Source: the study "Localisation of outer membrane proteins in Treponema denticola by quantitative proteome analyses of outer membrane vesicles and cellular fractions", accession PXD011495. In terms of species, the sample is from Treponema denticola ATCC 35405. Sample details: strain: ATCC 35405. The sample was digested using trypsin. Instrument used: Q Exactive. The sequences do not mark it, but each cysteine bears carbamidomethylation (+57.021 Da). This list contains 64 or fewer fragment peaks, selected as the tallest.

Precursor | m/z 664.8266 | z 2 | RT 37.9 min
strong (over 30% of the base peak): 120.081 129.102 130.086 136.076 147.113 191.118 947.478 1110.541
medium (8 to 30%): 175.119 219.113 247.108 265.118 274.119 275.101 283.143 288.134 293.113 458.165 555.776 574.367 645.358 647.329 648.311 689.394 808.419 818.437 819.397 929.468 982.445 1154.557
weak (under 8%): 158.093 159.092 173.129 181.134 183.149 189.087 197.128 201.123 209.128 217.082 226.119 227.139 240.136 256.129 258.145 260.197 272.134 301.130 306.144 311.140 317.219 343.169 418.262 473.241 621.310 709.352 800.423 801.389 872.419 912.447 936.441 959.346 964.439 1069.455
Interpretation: AFYEEDRTGLK (0.99)
Chemical formula: C59H89N15O20
Monoisotopic mass: 1327.6408 Da
Matched intensity: 70%
Bonds covered: 9 of 10
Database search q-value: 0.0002
Species: Treponema denticola
Neutral mass: 1327.639 Da
Residues the ladder does not order: A1-F2
Explained peaks:
120.081: Imm-F
129.102: y1-H2O
130.086: y1-NH3
136.076: Imm-Y
147.113: y1
191.118: a2
219.113: b2
260.197: y2
265.118: int(YE-CO)
272.134: int(DR)
275.101: int(YE-H2O)
283.143: int(FY-CO)
293.113: int(YE)
311.140: int(FY)
317.219: y3
418.262: y4
555.776: y9²⁺
574.367: y5
689.394: y6
800.423: y7-H2O
818.437: y7
929.468: y8-H2O
947.478: y8
1069.455: b9
1110.541: y9